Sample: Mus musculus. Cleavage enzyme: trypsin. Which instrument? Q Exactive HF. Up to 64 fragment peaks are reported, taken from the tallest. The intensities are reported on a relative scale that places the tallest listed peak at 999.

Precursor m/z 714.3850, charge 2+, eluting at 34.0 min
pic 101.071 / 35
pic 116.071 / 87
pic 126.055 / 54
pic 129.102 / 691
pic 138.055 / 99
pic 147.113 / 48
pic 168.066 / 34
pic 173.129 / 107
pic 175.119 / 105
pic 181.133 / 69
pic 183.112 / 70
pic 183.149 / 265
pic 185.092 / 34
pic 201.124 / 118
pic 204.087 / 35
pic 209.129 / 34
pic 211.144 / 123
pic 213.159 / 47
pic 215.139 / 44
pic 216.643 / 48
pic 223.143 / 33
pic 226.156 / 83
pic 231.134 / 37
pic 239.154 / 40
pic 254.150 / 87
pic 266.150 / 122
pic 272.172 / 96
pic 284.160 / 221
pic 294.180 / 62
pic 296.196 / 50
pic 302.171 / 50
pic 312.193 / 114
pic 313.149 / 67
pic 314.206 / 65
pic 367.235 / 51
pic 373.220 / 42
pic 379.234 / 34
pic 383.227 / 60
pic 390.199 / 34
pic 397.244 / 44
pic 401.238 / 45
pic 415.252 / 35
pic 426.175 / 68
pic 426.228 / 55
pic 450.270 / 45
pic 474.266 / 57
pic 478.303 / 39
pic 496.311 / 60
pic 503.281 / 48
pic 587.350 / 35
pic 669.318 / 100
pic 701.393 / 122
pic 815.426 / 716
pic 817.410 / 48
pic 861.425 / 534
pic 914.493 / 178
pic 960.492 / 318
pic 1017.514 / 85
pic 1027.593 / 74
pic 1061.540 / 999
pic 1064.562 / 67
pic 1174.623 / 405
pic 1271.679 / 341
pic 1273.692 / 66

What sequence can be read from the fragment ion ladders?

The neutral mass is 1426.755 Da for the 2+ precursor at m/z 714.3850.

Start at 19.018 (water plus a proton) and follow the y series from the C-terminus:
y1 175.119: +156.101 = R
y2 272.172: +97.053 = P
y3 373.220: +101.048 = T
y4 474.266: +101.046 = T
y5 587.350: +113.084 = L/I
y6 701.393: +114.043 = N
y7 861.425: +160.032 = C(+57.02)
y8 960.492: +99.067 = V
y9 1061.540: +101.048 = T
y10 1174.623: +113.083 = L/I
y11 1271.679: +97.056 = P
Between the last y ion and the whole peptide (MH+): 156.08 = V with the terminal +57.02

Reading the b ions from the N-terminus, with a proton (1.007) as the start:
b2 254.150: +253.143 = a gap that fits P + R (order open)
b3 367.235: +113.085 = L/I

Match = [Carbamidomethyl]-VPITVC[Carbamidomethyl]NLTTPR, mass (calc.) = 1426.760 Da. The steps do not tell L from I, so the letters chosen there are not shown by the ladders.

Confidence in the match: strong, 85%
Annotation: y1 at 175.119 | y2 at 272.172 | y3 at 373.220 | y4 at 474.266 | y5 at 587.350 | y6 at 701.393 | y7 at 861.425 | y8 at 960.492 | y9 at 1061.540 | y10 at 1174.623 | y11 at 1271.679 | b2 at 254.150 | b3 at 367.235 | b4-H2O at 450.270 | a1 at 129.102 | a2 at 226.156 | TV-CO internal at 173.129 | TV-H2O internal at 183.112 | PI-CO internal at 183.149 | TV internal at 201.124 | PI internal at 211.144 | IT internal at 215.139 | PIT-H2O internal at 294.180 | ITV-H2O internal at 296.196 | PIT internal at 312.193 | ITV internal at 314.206